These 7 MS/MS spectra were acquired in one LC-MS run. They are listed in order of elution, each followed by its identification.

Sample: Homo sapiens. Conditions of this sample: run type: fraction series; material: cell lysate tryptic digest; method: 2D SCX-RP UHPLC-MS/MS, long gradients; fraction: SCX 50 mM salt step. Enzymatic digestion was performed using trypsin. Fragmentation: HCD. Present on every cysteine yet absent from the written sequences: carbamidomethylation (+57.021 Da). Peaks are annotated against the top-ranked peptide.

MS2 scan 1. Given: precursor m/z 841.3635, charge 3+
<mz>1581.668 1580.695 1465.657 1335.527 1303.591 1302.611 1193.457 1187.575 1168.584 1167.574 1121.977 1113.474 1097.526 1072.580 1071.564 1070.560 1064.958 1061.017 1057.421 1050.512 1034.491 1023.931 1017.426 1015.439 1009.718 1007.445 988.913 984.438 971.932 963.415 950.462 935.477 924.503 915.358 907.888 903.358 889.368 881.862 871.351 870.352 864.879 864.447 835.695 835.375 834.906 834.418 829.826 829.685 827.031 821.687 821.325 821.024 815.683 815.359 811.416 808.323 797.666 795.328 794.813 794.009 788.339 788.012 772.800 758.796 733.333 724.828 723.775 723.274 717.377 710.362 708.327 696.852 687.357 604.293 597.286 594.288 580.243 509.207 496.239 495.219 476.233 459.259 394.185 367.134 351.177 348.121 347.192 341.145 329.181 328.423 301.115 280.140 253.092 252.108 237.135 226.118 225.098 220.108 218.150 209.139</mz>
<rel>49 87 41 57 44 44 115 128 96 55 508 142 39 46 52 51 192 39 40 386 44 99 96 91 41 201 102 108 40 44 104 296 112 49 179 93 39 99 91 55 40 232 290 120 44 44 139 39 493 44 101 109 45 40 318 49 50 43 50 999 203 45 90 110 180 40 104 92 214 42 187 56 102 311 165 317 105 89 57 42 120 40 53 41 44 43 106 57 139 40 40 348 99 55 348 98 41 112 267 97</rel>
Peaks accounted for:
- y2 +AK, 218.150
- y3 +E, 347.192
- y4 +E, 476.233
- y6 +GA, 604.293
- y7 +L, 717.377
- y8 +F, 864.447
- y9 +A, 935.477
- y10 +D, 1050.512
- y11 +H, 1187.575
- y11++, 594.288
- y12 +D, 1302.611
- y13 +Y, 1465.657
- y13++, 733.333
- y14 +D, 1580.695
- y16++ +SF, 907.888
- y17++ +Q, 971.932
- y18++ +A, 1007.445
- y19++ +D, 1064.958
- y20++ +N, 1121.977
- y21+++ +H, 794.009
- b2 +[+43.0058]-VH, 280.140
- b3 +N, 394.185
- b4 +D, 509.207
- b5 +A, 580.243
- b7 +QS, 795.328
- b9 +FD, 1057.421
- b11 +YD, 1335.527
- b14++ +HDA, 829.826
- b15++ +F, 903.358
- b18++ +LGA, 1023.931
- y3-H2O, 329.181
- y13-NH3++, 724.828
- y17-NH3++, 963.415
- y20-NH3++, 1113.474
- b14-NH3++, 821.325
- precursor-NH3+++, 835.695
- internal-DH-CO, 225.098
- internal-HN, 252.108
- internal-DH, 253.092
- internal-NDA, 301.115
- internal-HND, 367.134
Rank 1: [+43.0058]-VHNDAQSFDYDHDAFLGAEEAK - 0.99
PTMs: carbamylation on the N-terminus
Source protein: Calumenin (CALU, O43852)

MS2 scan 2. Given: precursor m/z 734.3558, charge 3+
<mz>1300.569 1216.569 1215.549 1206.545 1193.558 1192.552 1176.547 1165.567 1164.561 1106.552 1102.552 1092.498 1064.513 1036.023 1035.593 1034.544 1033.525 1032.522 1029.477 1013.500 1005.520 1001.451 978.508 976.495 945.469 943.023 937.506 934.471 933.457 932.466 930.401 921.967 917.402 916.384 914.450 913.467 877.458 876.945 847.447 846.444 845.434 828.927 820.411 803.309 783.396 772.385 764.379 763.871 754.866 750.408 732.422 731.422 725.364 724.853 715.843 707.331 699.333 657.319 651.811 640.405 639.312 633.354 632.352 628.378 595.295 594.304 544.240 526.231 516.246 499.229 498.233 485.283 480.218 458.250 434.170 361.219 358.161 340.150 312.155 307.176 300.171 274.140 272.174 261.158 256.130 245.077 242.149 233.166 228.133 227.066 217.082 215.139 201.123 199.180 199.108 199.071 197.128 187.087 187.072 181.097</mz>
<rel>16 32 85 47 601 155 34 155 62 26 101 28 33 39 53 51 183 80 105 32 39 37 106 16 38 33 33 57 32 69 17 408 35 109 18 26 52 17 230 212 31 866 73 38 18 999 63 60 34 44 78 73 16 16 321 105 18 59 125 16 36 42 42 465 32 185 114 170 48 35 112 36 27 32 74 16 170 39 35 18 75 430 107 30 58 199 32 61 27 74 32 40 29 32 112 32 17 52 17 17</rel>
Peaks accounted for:
- y3 +SVR, 361.219
- y6 +PAV, 628.378
- y10++, 594.304
- y11++ +D, 651.811
- y12++ +Q, 715.843
- y13++ +L, 772.385
- y14++ +I, 828.927
- y15++ +W, 921.967
- y16++ +L, 978.508
- y17++ +D, 1036.023
- b2 +ED, 245.077
- b3 +L, 358.161
- b4 +W, 544.240
- b5 +I, 657.319
- b8 +LQD, 1013.500
- y12-NH3++, 707.331
- y13-NH3++, 763.871
- y14-NH3++, 820.411
- b2-H2O, 227.066
- b3-H2O, 340.150
- b4-H2O, 526.231
- b5-H2O, 639.312
- a2, 217.082
- a4, 516.246
- internal-LQ, 242.149
- internal-LW-CO, 272.174
- internal-LW, 300.171
- y13-NH3++ isotope, 764.379
Rank 1: EDLWILQDQCRDPAVSVR via the M+1 peak - 0.90
PTMs: only the fixed ones
Source protein: Condensin-2 complex subunit D3 (NCAPD3, P42695)

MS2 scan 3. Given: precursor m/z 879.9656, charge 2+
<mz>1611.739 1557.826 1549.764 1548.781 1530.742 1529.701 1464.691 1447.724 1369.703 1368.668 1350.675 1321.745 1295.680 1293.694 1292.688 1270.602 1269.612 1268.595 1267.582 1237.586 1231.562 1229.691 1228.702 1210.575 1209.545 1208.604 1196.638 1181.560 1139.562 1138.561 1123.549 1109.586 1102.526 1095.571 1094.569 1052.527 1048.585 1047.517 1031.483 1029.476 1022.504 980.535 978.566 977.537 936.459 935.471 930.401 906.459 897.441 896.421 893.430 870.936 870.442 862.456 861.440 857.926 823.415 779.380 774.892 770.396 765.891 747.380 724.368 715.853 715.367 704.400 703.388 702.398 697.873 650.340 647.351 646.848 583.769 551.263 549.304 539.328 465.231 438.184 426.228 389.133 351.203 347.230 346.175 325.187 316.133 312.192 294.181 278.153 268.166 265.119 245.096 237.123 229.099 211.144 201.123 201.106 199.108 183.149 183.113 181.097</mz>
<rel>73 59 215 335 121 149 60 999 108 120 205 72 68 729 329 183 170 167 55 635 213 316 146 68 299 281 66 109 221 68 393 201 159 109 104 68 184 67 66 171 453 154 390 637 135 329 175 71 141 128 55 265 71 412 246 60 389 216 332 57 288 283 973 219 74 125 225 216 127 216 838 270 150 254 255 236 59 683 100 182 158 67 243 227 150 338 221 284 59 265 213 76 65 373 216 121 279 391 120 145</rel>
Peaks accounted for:
- y2 +MK, 278.153
- y3 +C, 438.184
- y4 +I, 551.263
- y5 +V, 650.340
- y6 +Q[+0.9840], 779.380
- y8 +GV, 935.471
- y9 +S, 1022.504
- y10 +T, 1123.549
- y11 +N, 1237.586
- y12 +L, 1350.675
- y13 +P, 1447.724
- y13++, 724.368
- y14 +T, 1548.781
- y14++, 774.892
- y15++ +P, 823.415
- b2 +IP, 211.144
- b3 +T, 312.192
- b10, 980.535
- b11 +Q[+0.9840], 1109.586
- b13 +VI, 1321.745
- y13-H2O++, 715.367
- y13-NH3++, 715.853
- y14-H2O++, 765.891
- b3-H2O, 294.181
- a2, 183.149
- internal-PT-H2O, 181.097
- internal-PT, 199.108
- internal-PLN, 325.187
Rank 1: IPTPLNTSGVQ[+0.9840]VICMK - 0.99
PTMs: deamidation on Q11
Source protein: AP-2 complex subunit mu (AP2M1, Q96CW1)

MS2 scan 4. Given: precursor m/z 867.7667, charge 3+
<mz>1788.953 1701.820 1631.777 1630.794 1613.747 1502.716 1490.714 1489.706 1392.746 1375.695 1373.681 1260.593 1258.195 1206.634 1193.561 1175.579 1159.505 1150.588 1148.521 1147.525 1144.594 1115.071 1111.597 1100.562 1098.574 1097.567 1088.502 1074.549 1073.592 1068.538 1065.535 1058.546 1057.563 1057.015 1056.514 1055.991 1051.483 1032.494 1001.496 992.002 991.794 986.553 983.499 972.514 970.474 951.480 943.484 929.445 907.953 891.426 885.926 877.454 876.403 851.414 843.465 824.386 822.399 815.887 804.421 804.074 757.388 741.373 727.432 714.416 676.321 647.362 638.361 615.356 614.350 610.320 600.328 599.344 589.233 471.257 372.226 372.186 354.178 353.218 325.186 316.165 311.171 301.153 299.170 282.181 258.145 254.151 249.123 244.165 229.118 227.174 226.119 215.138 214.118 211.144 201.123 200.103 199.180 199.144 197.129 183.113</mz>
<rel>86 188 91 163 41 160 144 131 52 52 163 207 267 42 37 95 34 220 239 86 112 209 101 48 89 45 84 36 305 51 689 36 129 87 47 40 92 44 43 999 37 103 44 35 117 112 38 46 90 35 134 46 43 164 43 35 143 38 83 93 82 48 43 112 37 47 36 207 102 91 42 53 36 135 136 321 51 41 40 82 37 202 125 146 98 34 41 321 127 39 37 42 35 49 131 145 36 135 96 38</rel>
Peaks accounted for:
- y4, 372.226
- y6 +SR, 615.356
- y7 +V, 714.416
- y8 +E, 843.465
- y9 +E, 972.514
- y10 +Q, 1100.562
- y11 +C, 1260.593
- y12 +I, 1373.681
- y13 +E, 1502.716
- y14 +Q, 1630.794
- y14++, 815.887
- y15 +A, 1701.820
- y15++, 851.414
- y16++ +I, 907.953
- y17++ +A, 943.484
- y18++ +P, 992.002
- y19++ +F, 1065.535
- y21++ +AV, 1150.588
- b3 +TAQ, 301.153
- b4 +A, 372.186
- b5 +V, 471.257
- b11, 1098.574
- b20++, 1115.071
- y3-NH3, 258.145
- y14-NH3, 1613.747
- y18-NH3++, 983.499
- y19-H2O++, 1056.514
- y19-NH3++, 1057.015
- b4-H2O, 354.178
- internal-AQ, 200.103
- internal-EV-CO, 201.123
- internal-PAG, 226.119
- internal-EV, 229.118
- internal-PAI, 282.181
- internal-QAV, 299.170
- internal-FPA, 316.165
- internal-PAIA, 353.218
- internal-PAIAQE, 610.320
Rank 1: TAQAVFPAIAQEICQEEVSRPAGK via the M+1 peak - 0.90
PTMs: only the fixed ones
Source protein: Cell division control protein 6 homolog (CDC6, Q99741)

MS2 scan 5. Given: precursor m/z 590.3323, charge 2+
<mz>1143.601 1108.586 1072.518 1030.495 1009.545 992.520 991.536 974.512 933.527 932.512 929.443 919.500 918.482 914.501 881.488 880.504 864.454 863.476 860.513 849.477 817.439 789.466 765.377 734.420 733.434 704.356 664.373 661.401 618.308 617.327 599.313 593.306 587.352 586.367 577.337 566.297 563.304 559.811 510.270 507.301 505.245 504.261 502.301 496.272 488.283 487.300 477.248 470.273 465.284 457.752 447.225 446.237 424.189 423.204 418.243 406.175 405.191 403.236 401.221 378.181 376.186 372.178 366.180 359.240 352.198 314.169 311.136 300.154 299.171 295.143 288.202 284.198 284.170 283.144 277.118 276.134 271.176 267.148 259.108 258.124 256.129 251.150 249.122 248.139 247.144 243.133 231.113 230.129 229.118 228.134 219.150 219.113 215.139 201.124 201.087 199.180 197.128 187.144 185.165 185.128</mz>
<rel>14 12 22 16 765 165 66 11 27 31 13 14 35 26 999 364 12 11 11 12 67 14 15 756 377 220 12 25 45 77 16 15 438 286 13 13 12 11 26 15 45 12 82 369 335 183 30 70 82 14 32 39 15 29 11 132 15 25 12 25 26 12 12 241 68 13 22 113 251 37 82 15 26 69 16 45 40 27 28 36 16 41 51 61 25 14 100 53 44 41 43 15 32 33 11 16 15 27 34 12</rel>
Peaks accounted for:
- y2 +LR, 288.202
- y3 +A, 359.240
- y4 +Q[+0.9840], 488.283
- y5 +V, 587.352
- y6 +F, 734.420
- y7 +F, 881.488
- y8 +Q, 1009.545
- b3 +AVQ, 299.171
- b4 +F, 446.237
- b5 +F, 593.306
- y4-H2O, 470.273
- y7-NH3, 864.454
- y8-NH3, 992.520
- a3, 271.176
- a4, 418.243
- internal-AL, 185.128
- internal-Q[+0.9840]A, 201.087
- internal-VQ[+0.9840]-CO, 201.124
- internal-FV-CO, 219.150
- internal-VQ, 228.134
- internal-VQ[+0.9840], 229.118
- internal-FV, 247.144
- internal-QF-CO, 248.139
- internal-FF-CO, 267.148
- internal-QF, 276.134
- internal-FF, 295.143
- internal-VQ[+0.9840]A, 300.154
- internal-Q[+0.9840]AL, 314.169
- internal-FVQ[+0.9840], 376.186
- internal-QFF, 423.204
- internal-FVQ[+0.9840]A, 447.225
Rank 1: AVQFFVQ[+0.9840]ALR - 0.99
PTMs: deamidation on Q7
Source protein: DnaJ homolog subfamily C member 7 (DNAJC7, Q99615)

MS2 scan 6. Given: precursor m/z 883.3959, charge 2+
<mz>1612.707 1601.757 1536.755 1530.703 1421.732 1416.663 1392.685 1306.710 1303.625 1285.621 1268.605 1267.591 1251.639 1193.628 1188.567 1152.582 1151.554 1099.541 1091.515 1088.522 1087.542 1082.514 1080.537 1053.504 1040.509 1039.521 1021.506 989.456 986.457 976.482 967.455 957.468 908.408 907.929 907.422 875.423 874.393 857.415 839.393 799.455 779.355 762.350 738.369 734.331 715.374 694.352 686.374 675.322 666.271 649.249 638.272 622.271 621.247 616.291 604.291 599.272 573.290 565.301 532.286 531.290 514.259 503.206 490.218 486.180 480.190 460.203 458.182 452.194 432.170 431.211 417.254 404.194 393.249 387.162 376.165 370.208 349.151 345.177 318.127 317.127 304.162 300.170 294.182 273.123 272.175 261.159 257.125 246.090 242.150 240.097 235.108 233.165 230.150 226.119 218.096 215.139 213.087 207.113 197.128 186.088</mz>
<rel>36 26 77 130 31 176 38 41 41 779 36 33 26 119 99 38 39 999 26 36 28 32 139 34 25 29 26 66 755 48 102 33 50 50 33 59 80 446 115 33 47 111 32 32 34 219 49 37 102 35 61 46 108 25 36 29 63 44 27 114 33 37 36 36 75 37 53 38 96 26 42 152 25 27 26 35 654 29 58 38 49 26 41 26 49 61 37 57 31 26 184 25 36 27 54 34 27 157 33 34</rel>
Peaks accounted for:
- y2 +ER, 304.162
- y4 +NL, 531.290
- y5 +Y, 694.352
- y6 +Y, 857.415
- y7 +E, 986.457
- y8 +L, 1099.541
- y9 +W, 1285.621
- y10 +M, 1416.663
- y11 +N, 1530.703
- b2 +YA, 235.108
- b3 +N, 349.151
- b4 +M, 480.190
- b5 +W, 666.271
- b6 +L, 779.355
- y4-NH3, 514.259
- y8-NH3, 1082.514
- y9-NH3, 1268.605
- b5-NH3, 649.249
- a2, 207.113
- a4, 452.194
- a5, 638.272
- precursor-NH3++, 874.393
- internal-AN, 186.088
- internal-NM-CO, 218.096
- internal-NM, 246.090
- internal-WL-CO, 272.175
- internal-WL, 300.170
- internal-ANM, 317.127
- internal-MW, 318.127
- internal-MWL, 431.211
- internal-NMW, 432.170
- internal-ANMW, 503.206
Rank 1: YANMWLEYYNLER via the M+1 peak - 0.90
PTMs: none
Source protein: Spliceosome associated factor 3, U4/U6 recycling protein (SART3, Q15020)

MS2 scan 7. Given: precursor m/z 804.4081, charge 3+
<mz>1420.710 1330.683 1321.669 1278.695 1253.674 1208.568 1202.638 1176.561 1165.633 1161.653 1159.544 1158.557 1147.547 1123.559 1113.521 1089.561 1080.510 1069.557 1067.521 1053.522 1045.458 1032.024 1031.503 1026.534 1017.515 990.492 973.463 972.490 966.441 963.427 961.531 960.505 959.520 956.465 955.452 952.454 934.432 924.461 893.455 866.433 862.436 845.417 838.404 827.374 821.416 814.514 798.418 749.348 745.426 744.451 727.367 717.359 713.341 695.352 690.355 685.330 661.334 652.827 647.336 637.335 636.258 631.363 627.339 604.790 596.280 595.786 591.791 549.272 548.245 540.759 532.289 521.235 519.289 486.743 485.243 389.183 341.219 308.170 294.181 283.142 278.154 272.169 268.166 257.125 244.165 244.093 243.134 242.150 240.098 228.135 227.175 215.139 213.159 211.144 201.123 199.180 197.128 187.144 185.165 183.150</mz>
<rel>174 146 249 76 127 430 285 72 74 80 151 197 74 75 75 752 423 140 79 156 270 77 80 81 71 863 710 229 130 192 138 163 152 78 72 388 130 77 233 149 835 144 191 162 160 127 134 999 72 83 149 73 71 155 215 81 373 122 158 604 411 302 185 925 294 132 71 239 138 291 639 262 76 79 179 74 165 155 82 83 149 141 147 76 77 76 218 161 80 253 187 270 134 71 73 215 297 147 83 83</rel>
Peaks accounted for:
- y2 +MK, 278.154
- y4 +NE, 521.235
- y5 +D, 636.258
- y6 +L, 749.348
- y7 +I, 862.436
- y8 +Q, 990.492
- y9 +V, 1089.561
- y10 +L, 1202.638
- y11 +Q, 1330.683
- b2 +LE, 243.134
- b6, 637.335
- b8 +PS, 821.416
- b9 +M, 952.454
- b10 +Q, 1080.510
- b10++, 540.759
- b11 +Q, 1208.568
- b11++, 604.790
- b12 +L, 1321.669
- b12++, 661.334
- b13 +V, 1420.710
- y3-H2O, 389.183
- y7-NH3, 845.417
- y8-H2O, 972.490
- y8-NH3, 973.463
- y8-H2O++, 486.743
- y18-H2O++, 1032.024
- b9-H2O, 934.432
- b11-H2O++, 595.786
- b11-NH3++, 596.280
- b12-NH3++, 652.827
- b20-H2O++, 1123.559
- a2, 215.139
- a9, 924.461
- internal-LP-CO, 183.150
- internal-LV-CO, 185.165
- internal-IL-CO, 199.180
- internal-LP, 211.144
- internal-LV, 213.159
- internal-IL, 227.175
- internal-VQ, 228.135
- internal-QL, 242.150
- internal-NE, 244.093
- internal-QQ, 257.125
- internal-GHL, 308.170
- internal-QLV, 341.219
- internal-PSMQQL, 685.330
Rank 1: LESGHLPSMQQLVQILDNEMK via the M+1 peak - 0.90
PTMs: none
Source protein: Thioredoxin reductase-like selenoprotein T (SELENOT, P62341)